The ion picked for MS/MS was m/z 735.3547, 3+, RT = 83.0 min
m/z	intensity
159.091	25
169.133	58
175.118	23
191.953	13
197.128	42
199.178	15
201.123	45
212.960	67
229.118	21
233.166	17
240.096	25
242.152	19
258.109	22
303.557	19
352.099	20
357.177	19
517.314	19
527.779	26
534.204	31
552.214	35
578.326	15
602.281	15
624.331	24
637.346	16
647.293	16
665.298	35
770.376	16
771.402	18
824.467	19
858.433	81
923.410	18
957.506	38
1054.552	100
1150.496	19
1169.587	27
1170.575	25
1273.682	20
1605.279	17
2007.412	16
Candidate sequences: {"M[Oxidation]GM[Oxidation]SIIEQLDPVSFSNYLK": "90%"}
Molecular formula: C97H154N22O32S2
Error: -5.4 ppm
Backbone bonds with an ion: 9 of 18
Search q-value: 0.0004
Protein match: Protein MEMO1 (MEMO1, Q2HJH7)
Neutral mass: 2203.042 Da
Order taken from the database: M1-M3, S4-I5, E7-L9, S15-K19
Fragment ions:
159.091	25	unassigned
169.133	58	PV-28 internal
175.118	23	unassigned
191.953	13	unassigned
197.128	42	PV internal
199.178	15	unassigned
201.123	45	SI internal
212.960	67	unassigned
229.118	21	LD internal
233.166	17	unassigned
240.096	25	EQ-18 internal
242.152	19	QL internal
258.109	22	EQ internal
303.557	19	unassigned
352.099	20	b3
357.177	19	QLD internal
517.314	19	unassigned
527.779	26	y9^2+
534.204	31	b5-18
552.214	35	b5
578.326	15	unassigned
602.281	15	unassigned
624.331	24	y5
637.346	16	unassigned
647.293	16	b6-18
665.298	35	b6
770.376	16	y13^2+
771.402	18	y6
824.467	19	unassigned
858.433	81	y7
923.410	18	unassigned
957.506	38	y8
1054.552	100	y9
1150.496	19	b10
1169.587	27	y10
1170.575	25	unassigned
1273.682	20	unassigned
1605.279	17	unassigned
2007.412	16	unassigned

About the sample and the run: Sample origin: Bos taurus. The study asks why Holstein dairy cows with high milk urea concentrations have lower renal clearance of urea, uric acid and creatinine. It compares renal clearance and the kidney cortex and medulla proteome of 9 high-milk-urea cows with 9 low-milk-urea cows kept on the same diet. The sample: strain: German Holstein; material: kidney cortex and medulla; medium: total mixed ration, 15% crude protein. Digestion of the proteins employed trypsin. Spectra were acquired on Q Exactive HF.